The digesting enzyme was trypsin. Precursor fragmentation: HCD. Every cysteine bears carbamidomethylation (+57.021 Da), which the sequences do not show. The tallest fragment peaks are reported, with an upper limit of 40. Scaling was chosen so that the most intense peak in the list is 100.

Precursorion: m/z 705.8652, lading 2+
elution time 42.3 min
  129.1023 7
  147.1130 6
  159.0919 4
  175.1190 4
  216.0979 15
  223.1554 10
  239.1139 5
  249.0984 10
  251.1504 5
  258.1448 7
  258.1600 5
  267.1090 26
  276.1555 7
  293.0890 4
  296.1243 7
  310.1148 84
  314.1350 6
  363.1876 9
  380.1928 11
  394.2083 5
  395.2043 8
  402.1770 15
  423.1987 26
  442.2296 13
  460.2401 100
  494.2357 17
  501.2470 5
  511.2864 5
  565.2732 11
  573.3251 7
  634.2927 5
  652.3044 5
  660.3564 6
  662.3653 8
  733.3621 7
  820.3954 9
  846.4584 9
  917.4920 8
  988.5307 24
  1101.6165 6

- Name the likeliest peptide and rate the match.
  - [+43.0058]-EHIAASVSIPSEK (confidence 99%)

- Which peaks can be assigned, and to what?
  y1 +K (147.1130), y2 +E (276.1555), y3 +S (363.1876), y4 +P (460.2401), y5 +I (573.3251), y6 +S (660.3564), y8 +SV (846.4584), y9 +A (917.4920), y10 +A (988.5307), y11 +I (1101.6165), b2 +[+43.0058]-EH (310.1148), b3 +I (423.1987), b4 +A (494.2357), b5 +A (565.2732), b6 +S (652.3044), y1-H2O (129.1023), y2-H2O (258.1448), y4-H2O (442.2296), b6-H2O (634.2927), b7-H2O (733.3621), b8-H2O (820.3954), a3 (395.2043), HI-CO internal (223.1554), HI internal (251.1504), PSE-H2O internal (296.1243), PSE internal (314.1350)